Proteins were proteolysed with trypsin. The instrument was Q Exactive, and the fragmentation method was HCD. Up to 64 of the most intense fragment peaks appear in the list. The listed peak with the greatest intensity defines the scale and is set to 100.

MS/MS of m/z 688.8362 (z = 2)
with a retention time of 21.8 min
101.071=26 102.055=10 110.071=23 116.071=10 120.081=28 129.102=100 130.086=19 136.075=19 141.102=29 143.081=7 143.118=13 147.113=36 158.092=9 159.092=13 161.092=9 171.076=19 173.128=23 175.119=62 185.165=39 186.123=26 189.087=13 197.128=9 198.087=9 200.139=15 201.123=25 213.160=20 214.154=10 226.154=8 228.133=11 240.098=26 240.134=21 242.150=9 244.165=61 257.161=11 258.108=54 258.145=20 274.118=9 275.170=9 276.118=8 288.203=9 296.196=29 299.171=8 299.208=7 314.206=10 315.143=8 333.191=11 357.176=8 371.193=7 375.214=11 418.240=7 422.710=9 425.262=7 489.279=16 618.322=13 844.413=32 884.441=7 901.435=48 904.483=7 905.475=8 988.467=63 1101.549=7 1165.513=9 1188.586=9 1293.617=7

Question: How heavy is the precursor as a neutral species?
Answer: The calculation (m/z − 1.00728) × 2 returns 1375.658 Da.

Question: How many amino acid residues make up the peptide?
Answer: 14 residues.

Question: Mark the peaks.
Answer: y(1) +R 175.119, y(4) +GSV 418.240, y(5) +A 489.279, y(6) +E 618.322, y(8) +PE 844.413, y(8)(2+) 422.710, y(9) +G 901.435, y(10) +S 988.467, y(11) +L 1101.549, y(12) +S 1188.586, b(2) +ST 189.087, b(3) +S 276.118, y(1)-NH3 158.092, y(2)-NH3 257.161, b(2)-H2O 171.076, b(3)-H2O 258.108, b(4)-H2O 371.193, a(2) 161.092, internal-LSG-H2O 240.134, internal-LSG 258.145, imm. E 102.055

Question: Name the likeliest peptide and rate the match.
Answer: STSLSGPEEAGSVR (confident)

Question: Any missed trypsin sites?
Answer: None were missed.